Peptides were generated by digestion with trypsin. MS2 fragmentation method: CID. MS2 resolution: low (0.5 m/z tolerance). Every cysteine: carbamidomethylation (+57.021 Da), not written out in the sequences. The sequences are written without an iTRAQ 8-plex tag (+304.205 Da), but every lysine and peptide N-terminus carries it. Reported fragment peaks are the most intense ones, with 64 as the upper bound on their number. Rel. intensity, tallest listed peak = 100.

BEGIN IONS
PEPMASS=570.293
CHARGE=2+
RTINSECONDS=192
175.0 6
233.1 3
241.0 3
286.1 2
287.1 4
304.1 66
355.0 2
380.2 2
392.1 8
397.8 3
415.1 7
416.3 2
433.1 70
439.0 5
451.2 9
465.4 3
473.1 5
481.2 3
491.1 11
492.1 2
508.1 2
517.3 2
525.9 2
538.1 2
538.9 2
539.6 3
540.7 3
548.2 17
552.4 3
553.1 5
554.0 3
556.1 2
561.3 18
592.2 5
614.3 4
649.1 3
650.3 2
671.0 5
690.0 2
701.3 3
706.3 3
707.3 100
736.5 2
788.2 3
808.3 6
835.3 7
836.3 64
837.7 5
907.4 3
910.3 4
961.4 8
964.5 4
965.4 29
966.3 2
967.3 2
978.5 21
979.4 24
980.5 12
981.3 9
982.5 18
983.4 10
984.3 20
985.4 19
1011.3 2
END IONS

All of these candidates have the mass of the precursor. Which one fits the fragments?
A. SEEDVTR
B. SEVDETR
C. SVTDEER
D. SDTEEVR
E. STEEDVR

C fits best.

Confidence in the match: good, 90%
Fragment ions: 175.0 = y1; 286.1 = y2-H2O; 287.1 = y2-NH3; 304.1 = y2; 392.1 = b1; 415.1 = y3-H2O; 416.3 = y3-H2O M+1; 433.1 = y3; 473.1 = b2-H2O; 491.1 = b2; 492.1 = b2 M+1; 548.2 = y4; 561.3 = prec-H2O²⁺; 592.2 = b3; 707.3 = b4; 808.3 = a5; 836.3 = b5; 965.4 = b6; 966.3 = b6 M+1